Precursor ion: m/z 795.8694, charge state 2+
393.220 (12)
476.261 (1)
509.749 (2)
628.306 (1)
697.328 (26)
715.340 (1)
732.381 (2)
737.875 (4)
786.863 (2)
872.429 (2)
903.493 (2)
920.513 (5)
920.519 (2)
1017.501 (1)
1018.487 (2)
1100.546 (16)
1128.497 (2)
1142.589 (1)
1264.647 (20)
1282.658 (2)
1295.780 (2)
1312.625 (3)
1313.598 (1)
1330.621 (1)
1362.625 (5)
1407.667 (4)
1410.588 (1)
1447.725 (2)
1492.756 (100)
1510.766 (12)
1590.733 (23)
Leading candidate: LDSQEPGR(+6)QT(ph)PDR(+6)
Confidence: 90%
Next best: n/a
Mods: a heavy SILAC label on R8, phosphorylation on T10 and a heavy SILAC label on R13
Precursor error: +0.3 ppm
Intensity explained: 37%
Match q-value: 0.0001
From protein: Uncharacterized protein CXorf38 (CXorf38, Q8TB03)
Residues: 305-317
Species: Homo sapiens
Neutral mass: 1589.724 Da
Peaks accounted for:
y3	393.220
y8	1018.487
y8 2+	509.749
y11	1362.625
b9	1017.501
b12	1410.588
y4-H3PO4	476.261
y8-H3PO4	920.513
y11-H3PO4	1264.647
b8-NH3	872.429
b10-H3PO4	1100.546
b12-H3PO4	1312.625
prec-H2O 2+	786.863
prec	1590.733

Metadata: Species of origin: Homo sapiens. Digestion enzyme: trypsin. Data were collected on Q Exactive HF-X. Peaks come from MaxQuant's processed lists, in which most multiply charged fragments are given as 1+.